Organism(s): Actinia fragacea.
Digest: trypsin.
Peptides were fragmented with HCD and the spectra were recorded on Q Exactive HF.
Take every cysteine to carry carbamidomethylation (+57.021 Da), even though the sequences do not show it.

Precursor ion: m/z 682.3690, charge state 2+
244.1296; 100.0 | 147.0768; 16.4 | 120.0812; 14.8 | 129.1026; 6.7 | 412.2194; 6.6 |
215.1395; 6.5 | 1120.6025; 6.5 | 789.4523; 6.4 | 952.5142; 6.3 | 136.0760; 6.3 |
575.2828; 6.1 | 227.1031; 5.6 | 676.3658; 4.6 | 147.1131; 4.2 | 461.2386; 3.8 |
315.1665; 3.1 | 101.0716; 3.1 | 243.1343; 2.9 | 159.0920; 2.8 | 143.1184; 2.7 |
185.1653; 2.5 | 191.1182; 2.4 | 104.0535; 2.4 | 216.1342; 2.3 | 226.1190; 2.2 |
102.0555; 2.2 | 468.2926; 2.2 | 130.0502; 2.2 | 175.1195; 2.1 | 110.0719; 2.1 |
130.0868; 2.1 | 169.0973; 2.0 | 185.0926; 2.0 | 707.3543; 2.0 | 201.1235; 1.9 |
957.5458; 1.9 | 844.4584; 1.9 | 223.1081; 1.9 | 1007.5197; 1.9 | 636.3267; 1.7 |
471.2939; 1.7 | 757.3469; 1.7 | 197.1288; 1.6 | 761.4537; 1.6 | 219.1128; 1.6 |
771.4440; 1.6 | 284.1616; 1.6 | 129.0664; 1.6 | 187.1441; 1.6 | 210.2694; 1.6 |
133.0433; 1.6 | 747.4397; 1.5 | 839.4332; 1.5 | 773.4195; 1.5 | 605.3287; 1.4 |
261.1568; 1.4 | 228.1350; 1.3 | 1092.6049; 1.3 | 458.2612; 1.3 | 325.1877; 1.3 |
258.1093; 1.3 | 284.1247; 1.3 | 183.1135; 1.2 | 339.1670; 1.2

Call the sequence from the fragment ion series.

From precursor m/z 682.3690 and charge 2+, the neutral mass comes to 1362.723 Da.

y ladder as read from the C-terminus, with water plus a proton (19.018) as the base:
y1 147.0768: +128.0590 = Q
y2 244.1296: +97.0528 = P
y3 315.1665: +71.0369 = A
y4 412.2194: +97.0529 = P
y5 575.2828: +163.0634 = Y
Subtract the last y ion from the whole peptide (MH+): 788.45 = residues not identified by this step

Start at 1.007 (a proton) and follow the b series from the N-terminus:
b2 216.1342: +215.1269 = a gap, perhaps K + S
b4 458.2612: +242.1270 = a gap, perhaps E + L/I, or K + N
b5 605.3287: +147.0675 = F
b6 676.3658: +71.0371 = A
b7 789.4523: +113.0865 = L/I
b8 952.5142: +163.0619 = Y
b10 1120.6025: +168.0883 = a gap, perhaps A + P
From the last b ion up to MH+ less water: 225.12 = a gap, perhaps P + Q

Sequence with mass gaps: (215.1269 Da)(242.1270 Da)FALYPAPQ. Mass does not tell L from I, so L stands for either.

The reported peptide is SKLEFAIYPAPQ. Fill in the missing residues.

215.1269 Da is SK, whose residues add up to 215.127.
242.1270 Da is LE, whose residues add up to 242.127.
Whole peptide: calculated 1362.718 Da, measured 1362.723.

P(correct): 99%
Assigned peaks: 244.1296 (y2) | 147.0768 (y1) | 120.0812 (immonium F) | 412.2194 (y4) | 215.1395 (int. LE-CO) | 1120.6025 (b10) | 789.4523 (b7) | 952.5142 (b8) | 136.0760 (immonium Y) | 575.2828 (y5) | 227.1031 (y2-NH3) | 676.3658 (b6) | 461.2386 (int. LEFA) | 315.1665 (y3) | 101.0716 (immonium Q) | 243.1343 (int. LE) | 191.1182 (int. FA-CO) | 216.1342 (b2) | 226.1190 (y2-H2O) | 102.0555 (immonium E) | 130.0502 (y1-NH3) | 169.0973 (int. PA) | 761.4537 (a7) | 219.1128 (int. FA) | 771.4440 (b7-H2O) | 129.0664 (y1-H2O) | 605.3287 (b5) | 1092.6049 (a10) | 458.2612 (b4)